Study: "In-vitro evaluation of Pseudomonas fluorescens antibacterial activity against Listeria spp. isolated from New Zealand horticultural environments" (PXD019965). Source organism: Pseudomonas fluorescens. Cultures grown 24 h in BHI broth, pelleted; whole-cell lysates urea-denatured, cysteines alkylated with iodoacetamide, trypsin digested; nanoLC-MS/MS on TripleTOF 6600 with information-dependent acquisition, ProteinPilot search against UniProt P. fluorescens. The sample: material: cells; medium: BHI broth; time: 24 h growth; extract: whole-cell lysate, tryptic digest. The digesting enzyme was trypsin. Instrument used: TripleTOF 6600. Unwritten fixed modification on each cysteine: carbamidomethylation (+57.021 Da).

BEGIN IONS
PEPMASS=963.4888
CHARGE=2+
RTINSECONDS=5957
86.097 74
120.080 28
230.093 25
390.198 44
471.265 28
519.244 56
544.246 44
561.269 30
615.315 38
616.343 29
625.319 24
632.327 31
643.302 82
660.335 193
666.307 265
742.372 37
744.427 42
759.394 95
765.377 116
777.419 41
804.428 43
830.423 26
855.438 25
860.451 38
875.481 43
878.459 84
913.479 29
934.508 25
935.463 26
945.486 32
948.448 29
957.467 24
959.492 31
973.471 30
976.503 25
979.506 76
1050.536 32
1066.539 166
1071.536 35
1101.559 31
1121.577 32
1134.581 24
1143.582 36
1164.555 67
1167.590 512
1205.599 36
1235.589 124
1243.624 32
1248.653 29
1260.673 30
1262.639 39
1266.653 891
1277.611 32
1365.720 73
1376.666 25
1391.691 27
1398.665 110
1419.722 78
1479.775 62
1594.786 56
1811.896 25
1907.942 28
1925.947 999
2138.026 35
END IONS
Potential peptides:
#1 AFLDNVVTSTLVFEGEGK | 0.90
Modified residues: none
Error: -7.9 ppm
Precursor neutral mass: 1924.963 Da
Stretches of unproven order: A1-L3, G15-K18
Peaks accounted for: 86.097 = immonium L/I, 120.080 = immonium F, 390.198 = y4+, 519.244 = y5+, 544.246 = b5-NH3+, 561.269 = b5+, 625.319 = y12-NH3++, 643.302 = b6-NH3+, 660.335 = b6+, 666.307 = y6+, 742.372 = b7-NH3+, 759.394 = b7+, 765.377 = y7+, 860.451 = b8+, 878.459 = y8+, 979.506 = y9+, 1066.539 = y10+, 1167.590 = y11+, 1248.653 = y12-H2O+, 1260.673 = b12+, 1266.653 = y12+, 1365.720 = y13+, 1479.775 = y14+, 1594.786 = y15+